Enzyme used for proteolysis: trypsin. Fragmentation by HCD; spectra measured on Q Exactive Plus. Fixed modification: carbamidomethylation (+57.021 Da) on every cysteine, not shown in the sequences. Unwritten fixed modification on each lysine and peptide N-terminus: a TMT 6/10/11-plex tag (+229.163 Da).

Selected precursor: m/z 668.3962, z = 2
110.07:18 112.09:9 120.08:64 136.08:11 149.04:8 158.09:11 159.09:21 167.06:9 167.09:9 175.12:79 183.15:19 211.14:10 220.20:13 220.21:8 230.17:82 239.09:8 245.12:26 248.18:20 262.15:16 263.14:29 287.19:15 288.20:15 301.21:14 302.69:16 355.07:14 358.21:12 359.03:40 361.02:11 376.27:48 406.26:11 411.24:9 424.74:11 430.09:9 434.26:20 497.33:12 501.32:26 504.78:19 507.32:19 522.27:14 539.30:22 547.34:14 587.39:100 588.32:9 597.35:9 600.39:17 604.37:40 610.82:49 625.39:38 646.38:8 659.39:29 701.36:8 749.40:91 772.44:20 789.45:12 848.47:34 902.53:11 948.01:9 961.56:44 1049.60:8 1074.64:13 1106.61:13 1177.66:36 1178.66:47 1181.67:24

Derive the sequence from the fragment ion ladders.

The neutral mass calculated from the precursor m/z 668.3962 and charge 2+ is 1334.778 Da.

y ladder, read from the C-terminal end, beginning with water plus a proton (19.018):
y1 175.12: +156.10 = R
y2 262.15: +87.03 = S
y 587.39: +325.24 = an unassigned stretch
y 789.45: +202.06 = a gap that fits A + M, or D + S (order open)
y 902.53: +113.08 = L/I
y 1049.60: +147.07 = F
Last y ion to whole peptide (MH+): 286.19 = G with the terminal +229.16

b ladder from the N-terminus, baseline proton = 1.007:
b1 287.19: +286.18 = G with the terminal +229.16
b2 434.26: +147.07 = F
b3 547.34: +113.08 = L/I
b5 749.40: +202.06 = a gap that fits A + M, or D + S (order open)
b6 848.47: +99.07 = V
b7 961.56: +113.09 = L/I
b8 1074.64: +113.08 = L/I
Step from the final b ion to the whole peptide (MH+ - H2O): 243.13 = a gap that fits R + S (order open)

Result: GFL<202.06>VLLSR, incomplete where a mass is shown. L is written for L/I.

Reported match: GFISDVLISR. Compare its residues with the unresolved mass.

202.06 Da is SD, whose residues add up to 202.059.
Peptide mass: 1334.776 Da (calculated).

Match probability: 99%
Fragment matches:
175.12	y1
262.15	y2
587.39	y5
789.45	y7
902.53	y8
1049.60	y9
287.19	b1
434.26	b2
547.34	b3
749.40	b5
848.47	b6
961.56	b7
1074.64	b8
158.09	y1-17
245.12	y2-17
358.21	y3-17
406.26	a2
659.39	precursor-18^2+
112.09	immonium R-17
120.08	immonium F
230.17	tag ion
Another precursor seems to contribute: ASLVGDFNDWDKDAAPMK, charge 4, m/z 667.61; its peaks: y1 376.27, b3 501.32, y2 507.32, b4 600.39, y3 604.37, b6 772.44